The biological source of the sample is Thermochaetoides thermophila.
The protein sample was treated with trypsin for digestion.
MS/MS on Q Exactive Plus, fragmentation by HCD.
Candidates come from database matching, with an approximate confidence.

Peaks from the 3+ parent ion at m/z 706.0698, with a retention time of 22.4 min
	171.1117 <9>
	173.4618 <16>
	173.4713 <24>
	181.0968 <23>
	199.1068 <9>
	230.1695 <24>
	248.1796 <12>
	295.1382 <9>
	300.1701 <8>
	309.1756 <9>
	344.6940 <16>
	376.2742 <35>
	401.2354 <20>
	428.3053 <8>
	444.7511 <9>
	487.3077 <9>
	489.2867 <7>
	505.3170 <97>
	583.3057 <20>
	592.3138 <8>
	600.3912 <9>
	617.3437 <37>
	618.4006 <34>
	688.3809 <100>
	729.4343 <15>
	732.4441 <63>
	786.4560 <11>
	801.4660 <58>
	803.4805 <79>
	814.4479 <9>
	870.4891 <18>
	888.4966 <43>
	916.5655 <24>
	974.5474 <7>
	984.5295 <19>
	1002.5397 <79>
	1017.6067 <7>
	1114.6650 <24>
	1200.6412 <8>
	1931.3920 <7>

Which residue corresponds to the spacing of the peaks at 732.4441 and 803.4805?
Gap 71.0364: alanine (A), residue mass 71.0371.

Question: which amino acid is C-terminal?
Lysine [K].

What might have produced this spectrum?
1. (tmt)-ASTQALSNPTLANIEK(tmt), probability 0.99

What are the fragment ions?
376.2742 = y1, 505.3170 = y2, 618.4006 = y3, 732.4441 = y4, 803.4805 = y5, 916.5655 = y6, 1017.6067 = y7, 1114.6650 = y8, 489.2867 = b3, 617.3437 = b4, 688.3809 = b5, 801.4660 = b6, 888.4966 = b7, 1002.5397 = b8, 1200.6412 = b10, 487.3077 = y2-H2O, 600.3912 = y3-H2O, 786.4560 = y5-NH3, 870.4891 = b7-H2O, 984.5295 = b8-H2O, 974.5474 = a8, 171.1117 = internal PT-CO, 181.0968 = internal PT-H2O, 199.1068 = internal PT, 230.1695 = whole tag